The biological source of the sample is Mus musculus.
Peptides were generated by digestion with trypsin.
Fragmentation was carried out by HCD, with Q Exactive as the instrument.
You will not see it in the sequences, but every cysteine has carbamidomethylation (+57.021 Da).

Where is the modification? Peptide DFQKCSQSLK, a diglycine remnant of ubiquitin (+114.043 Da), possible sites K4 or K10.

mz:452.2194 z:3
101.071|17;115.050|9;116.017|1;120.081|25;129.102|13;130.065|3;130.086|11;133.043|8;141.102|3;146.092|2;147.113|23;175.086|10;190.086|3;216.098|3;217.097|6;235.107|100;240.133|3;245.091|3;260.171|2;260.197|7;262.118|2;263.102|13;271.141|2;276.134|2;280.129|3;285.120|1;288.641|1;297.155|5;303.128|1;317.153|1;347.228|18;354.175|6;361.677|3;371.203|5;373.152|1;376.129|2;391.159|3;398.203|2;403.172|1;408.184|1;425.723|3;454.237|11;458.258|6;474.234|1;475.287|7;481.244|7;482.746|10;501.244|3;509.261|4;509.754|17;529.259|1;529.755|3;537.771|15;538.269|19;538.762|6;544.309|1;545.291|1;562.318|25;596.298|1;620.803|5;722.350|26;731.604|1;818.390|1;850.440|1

A modification at K4 accounts for y1 at 147.113, y5 at 562.318 and y6 at 722.350, whereas one at K10 does not. K4 is the site: DFQK(+114.04)CSQSLK.

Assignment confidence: very high
Peak assignments: 101.07 = immonium Q, 120.08 = immonium F, 129.10 = y1-H2O, 130.09 = y1-NH3, 133.04 = immonium C(cam), 147.11 = y1, 216.10 = int(SQ), 235.11 = a2, 245.09 = b2-H2O, 260.20 = y2, 263.10 = b2, 276.13 = int(FQ), 285.12 = int(SQS-H2O), 303.13 = int(SQS), 317.15 = b4^2, 347.23 = y3, 361.68 = y6^2, 371.20 = int(QK(+114.04)), 373.15 = b3-H2O, 376.13 = int(CSQ), 391.16 = b3, 458.26 = y4-NH3, 474.23 = y7-NH3^2, 475.29 = y4, 482.75 = y7^2, 537.77 = y8-H2O^2, 538.27 = y8-NH3^2, 544.31 = y5-H2O, 545.29 = y5-NH3, 562.32 = y5, 722.35 = y6